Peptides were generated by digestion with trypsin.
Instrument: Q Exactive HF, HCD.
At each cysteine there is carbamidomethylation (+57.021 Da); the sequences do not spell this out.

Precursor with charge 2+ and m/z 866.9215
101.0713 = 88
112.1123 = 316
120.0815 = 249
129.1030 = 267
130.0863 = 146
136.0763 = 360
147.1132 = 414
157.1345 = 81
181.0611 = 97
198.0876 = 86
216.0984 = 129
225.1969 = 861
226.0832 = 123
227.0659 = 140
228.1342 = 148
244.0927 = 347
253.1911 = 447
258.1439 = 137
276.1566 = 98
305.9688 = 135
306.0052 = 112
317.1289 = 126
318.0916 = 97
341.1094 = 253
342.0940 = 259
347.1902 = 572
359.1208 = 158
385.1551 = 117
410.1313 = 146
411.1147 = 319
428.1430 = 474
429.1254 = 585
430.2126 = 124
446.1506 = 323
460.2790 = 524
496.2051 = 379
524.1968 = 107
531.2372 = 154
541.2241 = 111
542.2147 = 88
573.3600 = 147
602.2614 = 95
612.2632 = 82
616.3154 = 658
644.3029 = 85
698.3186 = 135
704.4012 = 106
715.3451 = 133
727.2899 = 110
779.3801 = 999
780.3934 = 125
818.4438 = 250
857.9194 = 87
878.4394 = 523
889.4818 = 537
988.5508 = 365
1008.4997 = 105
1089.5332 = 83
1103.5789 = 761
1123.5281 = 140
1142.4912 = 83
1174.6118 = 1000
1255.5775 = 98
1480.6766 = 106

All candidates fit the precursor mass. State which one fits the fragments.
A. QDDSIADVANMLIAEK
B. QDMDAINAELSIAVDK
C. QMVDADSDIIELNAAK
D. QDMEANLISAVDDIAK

Option A, QDDSIADVANMLIAEK. The b and y ion matches total 14 for A, 2 for B, 1 for C and 2 for D.

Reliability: 99%
Fragment annotation:
a(1)	101.0713
y(1)-H2O	129.1030
y(1)-NH3	130.0863
y(1)	147.1132
a(2)	216.0984
b(2)-H2O	226.0832
b(2)-NH3	227.0659
b(2)	244.0927
y(2)-H2O	258.1439
y(2)	276.1566
internal-ANM	317.1289
internal-DDS	318.0916
b(3)-H2O	341.1094
b(3)-NH3	342.0940
y(3)	347.1902
b(3)	359.1208
b(4)-H2O	428.1430
b(4)-NH3	429.1254
internal-ANML	430.2126
b(4)	446.1506
y(4)	460.2790
b(5)-H2O	541.2241
b(5)-NH3	542.2147
y(5)	573.3600
b(6)-H2O	612.2632
y(6)	704.4012
b(7)-H2O	727.2899
y(7)	818.4438
prec-H2O^2	857.9194
y(8)	889.4818
y(9)	988.5508
y(10)	1103.5789
b(11)-H2O	1142.4912
y(11)	1174.6118
b(12)-H2O	1255.5775